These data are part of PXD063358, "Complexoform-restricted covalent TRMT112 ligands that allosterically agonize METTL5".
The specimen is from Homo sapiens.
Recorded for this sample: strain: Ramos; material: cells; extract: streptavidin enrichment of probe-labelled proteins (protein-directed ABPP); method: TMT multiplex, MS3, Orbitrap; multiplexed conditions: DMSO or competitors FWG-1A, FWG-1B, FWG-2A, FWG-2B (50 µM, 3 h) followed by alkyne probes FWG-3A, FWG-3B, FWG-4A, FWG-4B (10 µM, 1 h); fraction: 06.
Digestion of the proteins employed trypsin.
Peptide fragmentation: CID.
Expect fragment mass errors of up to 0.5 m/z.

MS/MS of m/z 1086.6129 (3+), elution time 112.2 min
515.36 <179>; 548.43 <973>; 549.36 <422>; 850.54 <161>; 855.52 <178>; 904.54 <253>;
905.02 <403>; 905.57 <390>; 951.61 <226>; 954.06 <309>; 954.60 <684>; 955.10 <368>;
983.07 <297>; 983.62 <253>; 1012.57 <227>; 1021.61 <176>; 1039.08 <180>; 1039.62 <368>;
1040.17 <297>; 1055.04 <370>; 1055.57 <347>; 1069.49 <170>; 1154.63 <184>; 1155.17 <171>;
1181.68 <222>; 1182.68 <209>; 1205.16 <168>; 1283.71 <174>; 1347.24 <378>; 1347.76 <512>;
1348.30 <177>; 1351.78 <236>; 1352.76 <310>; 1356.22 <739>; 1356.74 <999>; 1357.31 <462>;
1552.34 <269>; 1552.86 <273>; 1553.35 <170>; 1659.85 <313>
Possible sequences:
1. [+304.2071]-EQTIEIK[+304.2071]EEVVGLTETSSQPK[+304.2071], probable
Modifications: a TMTpro tag on the N-terminus, a TMTpro tag on K7 and a TMTpro tag on K21
Calculated monoisotopic mass: 3256.8224 Da
Explained intensity: 35%
Backbone bonds with an ion: 6 of 20
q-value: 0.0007
Species: Homo sapiens
Neutral mass: 3256.817 Da
Stretches of unproven order: E1-E5, I6-V11, G12-L13, T14-E15, S17-Q19, P20-K21
Ion assignments: 548.43 y2; 1356.22 b19²⁺; 549.36 y2 iso1; 905.57 b5; 954.06 b11²⁺; 904.54 y14²⁺ or b10²⁺; 1351.78 y10; 951.61 y6; 1181.68 y8; 1182.68 y8 iso1; 1154.63 b15²⁺; 1039.08 b13²⁺; 1205.16 b16²⁺; 850.54 y5